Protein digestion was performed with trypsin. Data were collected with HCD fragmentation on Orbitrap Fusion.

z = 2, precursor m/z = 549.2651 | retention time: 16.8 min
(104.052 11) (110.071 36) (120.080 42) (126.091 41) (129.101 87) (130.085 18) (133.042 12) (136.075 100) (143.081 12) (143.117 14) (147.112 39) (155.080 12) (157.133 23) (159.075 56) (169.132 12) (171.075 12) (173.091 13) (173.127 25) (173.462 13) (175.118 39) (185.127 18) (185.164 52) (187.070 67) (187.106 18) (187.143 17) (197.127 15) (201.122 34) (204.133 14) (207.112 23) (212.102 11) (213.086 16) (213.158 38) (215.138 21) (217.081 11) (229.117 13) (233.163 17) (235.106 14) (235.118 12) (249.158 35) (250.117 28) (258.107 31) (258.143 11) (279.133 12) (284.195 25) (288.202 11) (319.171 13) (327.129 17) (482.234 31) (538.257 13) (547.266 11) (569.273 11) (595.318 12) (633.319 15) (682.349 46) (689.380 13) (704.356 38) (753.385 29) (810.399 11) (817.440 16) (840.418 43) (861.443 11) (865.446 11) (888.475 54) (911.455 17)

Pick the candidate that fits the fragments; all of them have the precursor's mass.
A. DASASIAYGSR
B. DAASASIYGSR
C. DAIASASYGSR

B

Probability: 99%
Identified fragments:
| m/z | ion |
|---|---|
| 136.075 | imm(Y) |
| 159.075 | a2 |
| 175.118 | y1 |
| 187.070 | b2 |
| 258.107 | b3 |
| 319.171 | y3 |
| 327.129 | b4-H2O |
| 482.234 | y4 |
| 595.318 | y5 |
| 682.349 | y6 |
| 753.385 | y7 |
| 840.418 | y8 |
| 911.455 | y9 |